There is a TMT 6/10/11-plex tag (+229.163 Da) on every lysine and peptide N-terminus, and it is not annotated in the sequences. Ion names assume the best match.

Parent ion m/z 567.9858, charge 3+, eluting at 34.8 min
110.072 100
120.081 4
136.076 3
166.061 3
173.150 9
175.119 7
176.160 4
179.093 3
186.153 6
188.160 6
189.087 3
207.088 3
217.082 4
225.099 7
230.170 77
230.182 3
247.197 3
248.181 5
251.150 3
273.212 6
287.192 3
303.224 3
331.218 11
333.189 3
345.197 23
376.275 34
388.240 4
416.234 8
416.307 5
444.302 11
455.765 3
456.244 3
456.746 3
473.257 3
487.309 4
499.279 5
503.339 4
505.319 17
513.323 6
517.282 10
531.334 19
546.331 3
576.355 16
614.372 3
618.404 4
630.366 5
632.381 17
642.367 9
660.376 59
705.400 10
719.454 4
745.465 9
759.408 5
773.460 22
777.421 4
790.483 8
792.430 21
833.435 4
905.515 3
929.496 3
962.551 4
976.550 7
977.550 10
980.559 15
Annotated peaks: 376.275 is y1, 505.319 is y2, 576.355 is y3, 705.400 is y4, 792.430 is y5, 929.496 is y6, 331.218 is b1, 444.302 is b2, 531.334 is b3, 660.376 is b4, 773.460 is b5, 455.765 is b6 2+, 499.279 is b7 2+, 487.309 is y2-H2O, 456.244 is y6-H2O 2+, 513.323 is b3-H2O, 642.367 is b4-H2O, 303.224 is a1, 416.307 is a2, 503.339 is a3, 632.381 is a4, 745.465 is a5, 189.087 is int. SE-CO, 207.088 is int. HS-H2O, 217.082 is int. SE, 225.099 is int. HS, 251.150 is int. IH, 110.072 is Imm-H, 230.170 is cleaved tag, 456.746 is y6-H2O 2+ iso1
Sequence: TISEIHSEAEK
Assignment confidence: 0.99
Close rivals: none close
Modifications: only the fixed ones; Chemical formula: C68[13C]8H126N16[15N]2O25; Precursor error: +0.3 ppm; Intensity explained: 72%; Backbone bonds with an ion: 10 of 10; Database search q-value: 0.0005; Stretches of unproven order: none

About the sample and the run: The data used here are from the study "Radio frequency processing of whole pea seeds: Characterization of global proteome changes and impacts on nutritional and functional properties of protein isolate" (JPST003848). Derived from Lathyrus oleraceus subsp. oleraceus. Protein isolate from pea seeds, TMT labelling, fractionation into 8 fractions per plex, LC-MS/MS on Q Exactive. Sample details: material: seed protein isolate. Proteolytic enzyme: trypsin. Run on Q Exactive, fragmented with HCD.